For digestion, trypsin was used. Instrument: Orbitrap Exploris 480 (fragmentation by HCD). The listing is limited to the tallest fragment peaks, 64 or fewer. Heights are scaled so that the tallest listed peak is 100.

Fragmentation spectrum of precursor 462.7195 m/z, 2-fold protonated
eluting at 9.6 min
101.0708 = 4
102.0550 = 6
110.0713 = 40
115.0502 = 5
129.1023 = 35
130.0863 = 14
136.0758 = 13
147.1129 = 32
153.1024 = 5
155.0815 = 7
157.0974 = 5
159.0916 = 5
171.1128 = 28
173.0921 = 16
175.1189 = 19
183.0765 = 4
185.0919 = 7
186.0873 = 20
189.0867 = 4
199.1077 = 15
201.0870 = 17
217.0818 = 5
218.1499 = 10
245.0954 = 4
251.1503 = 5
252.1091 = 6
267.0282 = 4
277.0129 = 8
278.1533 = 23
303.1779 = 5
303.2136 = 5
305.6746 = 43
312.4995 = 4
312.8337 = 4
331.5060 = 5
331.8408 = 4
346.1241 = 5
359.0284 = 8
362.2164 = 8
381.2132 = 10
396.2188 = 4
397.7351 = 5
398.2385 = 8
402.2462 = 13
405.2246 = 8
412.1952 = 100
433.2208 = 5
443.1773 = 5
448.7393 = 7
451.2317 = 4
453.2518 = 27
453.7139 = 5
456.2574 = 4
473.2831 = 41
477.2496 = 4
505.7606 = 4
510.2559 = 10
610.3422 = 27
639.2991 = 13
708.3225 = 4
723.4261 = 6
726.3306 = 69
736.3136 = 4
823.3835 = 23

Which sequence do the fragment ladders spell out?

The precursor, m/z 462.7195 with charge state 2+, has neutral mass 923.424 Da.

y ions: C-terminus first, starting mass water plus a proton (19.018):
y1 147.1129: +128.0951 = K
y2 218.1499: +71.0370 = A
y3 381.2132: +163.0633 = Y
y4 510.2559: +129.0427 = E
y5 639.2991: +129.0432 = E
y6 726.3306: +87.0315 = S
y7 823.3835: +97.0529 = P
From the final y ion to the full peptide (MH+): 101.05 = T

The spectrum is assigned to TPSEEYAK, calculated mass 923.424 Da.

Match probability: 0.99
Marked peaks: {"147.1129": "y(1)", "218.1499": "y(2)", "381.2132": "y(3)", "510.2559": "y(4)", "639.2991": "y(5)", "726.3306": "y(6)", "823.3835": "y(7)", "412.1952": "y(7)(2+)", "199.1077": "b(2)", "129.1023": "y(1)-18", "130.0863": "y(1)-17", "708.3225": "y(6)-18", "171.1128": "a(2)", "453.7139": "prec-18(2+)", "157.0974": "PS-28 internal", "185.0919": "PS internal", "189.0867": "SE-28 internal", "217.0818": "SE internal", "346.1241": "SEE internal", "443.1773": "PSEE internal", "102.0550": "imm(E)", "136.0758": "imm(Y)"}